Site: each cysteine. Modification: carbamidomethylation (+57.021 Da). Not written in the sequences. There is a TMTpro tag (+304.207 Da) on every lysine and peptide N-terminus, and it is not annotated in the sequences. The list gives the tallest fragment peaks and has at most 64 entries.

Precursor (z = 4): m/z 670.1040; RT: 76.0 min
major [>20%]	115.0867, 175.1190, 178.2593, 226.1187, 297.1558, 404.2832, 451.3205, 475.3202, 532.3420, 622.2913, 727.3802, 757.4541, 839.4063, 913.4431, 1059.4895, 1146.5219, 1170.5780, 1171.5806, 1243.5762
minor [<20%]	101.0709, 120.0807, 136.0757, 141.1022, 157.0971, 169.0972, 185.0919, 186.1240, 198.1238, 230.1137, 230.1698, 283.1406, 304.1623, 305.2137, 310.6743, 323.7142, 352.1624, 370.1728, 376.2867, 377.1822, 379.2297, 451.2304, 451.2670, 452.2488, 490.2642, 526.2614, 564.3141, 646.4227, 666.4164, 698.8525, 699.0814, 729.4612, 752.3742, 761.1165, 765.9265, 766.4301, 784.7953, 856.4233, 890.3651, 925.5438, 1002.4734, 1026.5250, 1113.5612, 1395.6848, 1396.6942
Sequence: VAGPQPAQTGAPQGSLGEYLFER
Confidence: very high
Close rivals: -
Calculated mass: 2676.3832 Da | Mass error: +1.4 ppm | Explained intensity: 59% | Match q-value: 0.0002 | Precursor neutral mass: 2676.387 Da | Order not shown by the fragments: P4-Q5, P6-A7, Q8-A11, P12-Q13
Peak identities:
* 101.0709 = imm. Q
* 120.0807 = imm. F
* 136.0757 = imm. Y
* 141.1022 = internal PA-CO
* 169.0972 = internal PA
* 175.1190 = y1+
* 226.1187 = y3++
* 230.1137 = internal QT
* 283.1406 = internal GPQ
* 297.1558 = internal QPA
* 304.1623 = y2+
* 305.2137 = cleaved tag
* 370.1728 = internal PQGS
* 376.2867 = a1+
* 404.2832 = b1+
* 451.2304 = y3+
* 475.3202 = b2+
* 526.2614 = internal PAQTGA
* 532.3420 = b3+
* 564.3141 = y4+
* 727.3802 = y5+
* 729.4612 = a5+
* 757.4541 = b5+
* 856.4233 = y6+
* 913.4431 = y7+
* 925.5438 = b7+
* 1026.5250 = y8+
* 1113.5612 = y9+
* 1170.5780 = y10+
* 1171.5806 = y10+ isotope
* 1395.6848 = y12+
* 1396.6942 = y12+ isotope

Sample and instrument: Species of origin: Mus musculus. Sample conditions: material: heart. Peptides were produced with trypsin as the protease. Fragment spectra were generated by HCD and measured on Orbitrap Fusion Lumos.